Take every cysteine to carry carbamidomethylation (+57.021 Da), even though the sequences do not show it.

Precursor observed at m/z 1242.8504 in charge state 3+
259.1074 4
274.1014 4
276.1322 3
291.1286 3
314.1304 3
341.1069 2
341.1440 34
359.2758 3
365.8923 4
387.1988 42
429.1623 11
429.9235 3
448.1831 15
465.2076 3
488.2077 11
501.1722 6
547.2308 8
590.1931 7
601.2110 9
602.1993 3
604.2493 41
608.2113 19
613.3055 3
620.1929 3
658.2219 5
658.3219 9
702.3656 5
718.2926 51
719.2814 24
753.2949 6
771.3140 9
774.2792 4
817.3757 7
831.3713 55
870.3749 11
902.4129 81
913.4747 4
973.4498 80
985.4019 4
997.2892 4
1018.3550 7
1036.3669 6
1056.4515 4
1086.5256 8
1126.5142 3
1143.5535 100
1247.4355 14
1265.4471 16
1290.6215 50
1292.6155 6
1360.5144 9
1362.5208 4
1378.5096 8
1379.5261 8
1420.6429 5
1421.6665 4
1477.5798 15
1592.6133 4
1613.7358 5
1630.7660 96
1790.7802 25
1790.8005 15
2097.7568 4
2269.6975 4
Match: QFN(+0.98)GCPDTDGDGIVDASDACPNEFGLAALNGCPDR (probable); alternatively Q(+0.98)FNGCPDTDGDGIVDASDACPNEFGLAALNGCPDR (outside chance)
Formula: C152H228N44O60S3; Intensity explained: 82%; Organism: Flavobacterium johnsoniae; Neutral mass: 3725.529 Da; Order taken from the database: Q1-F2, N3-G4, P6-D9, G10-G12, A16-A19, P21-E23, P33-R35
Explained peaks for the first candidate: b_2-NH3 = 259.1074, internal TDG = 274.1014, b_2 = 276.1322, internal PNE = 341.1440, y_3 = 387.1988, internal PDTD = 429.1623, b_4 = 448.1831, internal CPNE = 501.1722, y_4 = 547.2308, b_5-H2O = 590.1931, internal PDTDGD = 601.2110, y_5 = 604.2493, b_5 = 608.2113, internal PNEFGL = 658.3219, y_6 = 718.2926, y_7 = 831.3713, y_8 = 902.4129, y_9 = 973.4498, b_9-H2O = 1018.3550, b_9 = 1036.3669, y_10 = 1086.5256, y_11-NH3 = 1126.5142, y_11 = 1143.5535, b_12-H2O = 1247.4355, b_12 = 1265.4471, y_12 = 1290.6215, b_13-H2O = 1360.5144, b_13 = 1378.5096, b_14 = 1477.5798, b_15 = 1592.6133, y_15-NH3 = 1613.7358, y_15 = 1630.7660, y_16 = 1790.8005

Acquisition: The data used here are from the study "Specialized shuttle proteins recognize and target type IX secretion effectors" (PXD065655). The analysed material came from Flavobacterium johnsoniae. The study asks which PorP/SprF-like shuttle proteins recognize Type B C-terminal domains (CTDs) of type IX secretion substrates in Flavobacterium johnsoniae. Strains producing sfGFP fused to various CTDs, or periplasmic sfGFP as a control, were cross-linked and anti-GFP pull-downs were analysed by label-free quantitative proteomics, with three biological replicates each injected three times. Experimental condition: strain: CJ1827 (streptomycin-resistant derivative of ATCC 17061); material: cell lysate; medium: Casitone Yeast Extract (CYE); extract: anti-GFP co-immunoprecipitation after DSSO cross-linking. Protein cleavage by trypsin. These spectra were measured on Q Exactive Plus. Where isotope peaks gave a fragment's charge, it was converted to its singly charged m/z.